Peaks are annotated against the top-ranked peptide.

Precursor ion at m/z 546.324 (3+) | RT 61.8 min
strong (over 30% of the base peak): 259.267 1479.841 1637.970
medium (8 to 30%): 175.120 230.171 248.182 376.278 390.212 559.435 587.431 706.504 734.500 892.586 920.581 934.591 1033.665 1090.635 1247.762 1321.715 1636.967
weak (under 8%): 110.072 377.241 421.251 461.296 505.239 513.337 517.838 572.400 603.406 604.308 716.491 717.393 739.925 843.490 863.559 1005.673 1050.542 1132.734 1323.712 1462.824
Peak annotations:
175.12  y1
230.17  tag ion
390.21  y3
505.24  y4
559.44  a1
587.43  b1
604.31  y5
706.50  a2
716.49  b2-H2O
717.39  y6
734.50  b2
892.59  a3
920.58  b3
1005.67  a4
1033.67  b4
1050.54  y8
1132.73  b5
1247.76  b6
1636.97  parent
1637.97  parent 13C
Proposed peptide: [TMT6plex]-K[TMT6plex]FWLVN[Deamidated]TNR (99%)
Modifications: a TMT 6/10/11-plex tag on the N-terminus, a TMT 6/10/11-plex tag on K1 and deamidation on N6; Elemental formula: C71[13C]8H123N17[15N]2O18; Calculated monoisotopic mass: 1635.9503 Da; Intensity explained: 48%; Backbone bonds with an ion: 7 of 8; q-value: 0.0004; Neutral mass: 1635.950 Da; Order not fixed by the main ion series: T7-N8

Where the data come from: The specimen is from Bacillus subtilis PY79. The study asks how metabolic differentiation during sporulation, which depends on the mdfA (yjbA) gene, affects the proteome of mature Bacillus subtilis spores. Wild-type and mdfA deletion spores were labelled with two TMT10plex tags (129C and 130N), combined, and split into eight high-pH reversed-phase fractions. Sample conditions: strain: PY79; material: mature spores; extract: high pH reversed-phase peptide fraction; fraction: 8. Enzymatic digestion was performed using trypsin. Mass spectrometer: Orbitrap Fusion.